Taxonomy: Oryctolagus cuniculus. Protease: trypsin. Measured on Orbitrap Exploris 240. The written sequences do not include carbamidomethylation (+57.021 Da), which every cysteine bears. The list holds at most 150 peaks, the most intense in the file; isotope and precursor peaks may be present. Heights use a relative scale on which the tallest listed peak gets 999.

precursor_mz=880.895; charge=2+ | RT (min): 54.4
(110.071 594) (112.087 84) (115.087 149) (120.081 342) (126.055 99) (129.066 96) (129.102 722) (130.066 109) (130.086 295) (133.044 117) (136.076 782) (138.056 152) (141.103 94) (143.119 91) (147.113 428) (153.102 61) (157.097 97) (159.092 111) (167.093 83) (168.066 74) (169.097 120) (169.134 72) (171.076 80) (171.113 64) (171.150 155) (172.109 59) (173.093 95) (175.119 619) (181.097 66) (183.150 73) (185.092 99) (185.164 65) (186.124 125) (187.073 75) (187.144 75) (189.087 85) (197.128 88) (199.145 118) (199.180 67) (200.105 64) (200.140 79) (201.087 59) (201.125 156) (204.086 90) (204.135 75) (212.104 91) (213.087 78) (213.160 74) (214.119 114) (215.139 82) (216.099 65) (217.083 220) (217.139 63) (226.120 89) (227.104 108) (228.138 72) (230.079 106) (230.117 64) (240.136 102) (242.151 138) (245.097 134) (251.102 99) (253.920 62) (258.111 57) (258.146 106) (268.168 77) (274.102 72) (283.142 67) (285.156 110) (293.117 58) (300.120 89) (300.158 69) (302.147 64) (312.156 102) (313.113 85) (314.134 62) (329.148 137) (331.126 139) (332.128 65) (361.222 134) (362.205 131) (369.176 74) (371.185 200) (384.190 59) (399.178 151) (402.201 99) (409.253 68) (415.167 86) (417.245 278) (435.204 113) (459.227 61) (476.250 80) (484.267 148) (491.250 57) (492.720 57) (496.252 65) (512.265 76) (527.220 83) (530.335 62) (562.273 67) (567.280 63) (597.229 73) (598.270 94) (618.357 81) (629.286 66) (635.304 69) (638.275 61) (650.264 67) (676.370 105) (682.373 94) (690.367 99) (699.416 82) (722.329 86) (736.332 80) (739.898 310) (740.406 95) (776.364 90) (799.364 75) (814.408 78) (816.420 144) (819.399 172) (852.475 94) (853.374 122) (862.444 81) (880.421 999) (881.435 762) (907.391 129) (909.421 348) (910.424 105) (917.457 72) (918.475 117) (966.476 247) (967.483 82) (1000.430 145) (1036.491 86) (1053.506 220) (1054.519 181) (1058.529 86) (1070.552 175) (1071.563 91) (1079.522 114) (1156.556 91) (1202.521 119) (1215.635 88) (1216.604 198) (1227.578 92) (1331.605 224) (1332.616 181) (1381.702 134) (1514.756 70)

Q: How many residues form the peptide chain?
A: Residues: 16.

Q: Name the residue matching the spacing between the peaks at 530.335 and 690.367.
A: The gap is 160.032, which matches cysteine (C) with carbamidomethylation, residue mass 160.031.

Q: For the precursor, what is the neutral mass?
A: By the relation M = (m/z − 1.00728) × 2, M is 1759.775 Da.

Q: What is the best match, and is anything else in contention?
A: TDGGVDYSFECIGNVK - high

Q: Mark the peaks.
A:
120.081  imm(F)
129.102  y_1-H2O
130.086  y_1-NH3
133.044  imm(C(cam))
136.076  imm(Y)
147.113  y_1
189.087  a_2
214.119  internal GGV
217.083  b_2
230.079  internal DGG
274.102  b_3
285.156  internal IGN
313.113  b_4-H2O
329.148  internal DGGV
331.126  b_4
332.128  b_4 iso1
417.245  y_4
530.335  y_5
690.367  y_6
819.399  y_7
966.476  y_8
967.483  y_8 iso1
1036.491  y_9-NH3
1053.506  y_9
1331.605  y_11
1332.616  y_11 iso1
Probably mixed in: GFGHIGIAVPDVYGACK/2 at m/z 880.95, with b_4 399.178, y_4 435.204, b_5 512.265, y_5 598.270, b_7 682.373, b_9 852.475, y_8 909.421, y_10 1079.522